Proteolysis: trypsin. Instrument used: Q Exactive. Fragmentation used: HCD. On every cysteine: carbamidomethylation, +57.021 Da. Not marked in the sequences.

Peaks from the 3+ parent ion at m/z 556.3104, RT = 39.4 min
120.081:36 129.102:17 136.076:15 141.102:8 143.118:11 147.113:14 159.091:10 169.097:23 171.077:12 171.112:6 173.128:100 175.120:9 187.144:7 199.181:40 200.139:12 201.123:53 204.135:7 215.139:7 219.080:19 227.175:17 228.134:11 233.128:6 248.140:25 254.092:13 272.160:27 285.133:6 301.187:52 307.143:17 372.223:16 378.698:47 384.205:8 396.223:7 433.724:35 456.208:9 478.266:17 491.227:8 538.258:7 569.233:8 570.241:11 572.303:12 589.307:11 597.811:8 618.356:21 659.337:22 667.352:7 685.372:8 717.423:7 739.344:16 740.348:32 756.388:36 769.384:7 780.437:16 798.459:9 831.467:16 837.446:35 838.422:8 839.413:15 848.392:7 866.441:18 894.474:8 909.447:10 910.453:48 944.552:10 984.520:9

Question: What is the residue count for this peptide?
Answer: Length: 16 residues.

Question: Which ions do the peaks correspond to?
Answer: 147.113 (y1 +K), 204.135 (y2 +G), 301.187 (y3 +P), 372.223 (y4 +A), 572.303 (y6 +AE), 659.337 (y7 +S), 756.388 (y8 +P), 378.698 (y8++), 597.811 (y12++), 227.175 (b2 +LL), 798.459 (b7), 129.102 (y1-H2O), 780.437 (b7-H2O), 199.181 (a2), 384.205 (int. VFH), 456.208 (int. PSAEA), 120.081 (imm(F))

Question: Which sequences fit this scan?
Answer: LLVFHSTLPSAEAPGK [confident, 99%]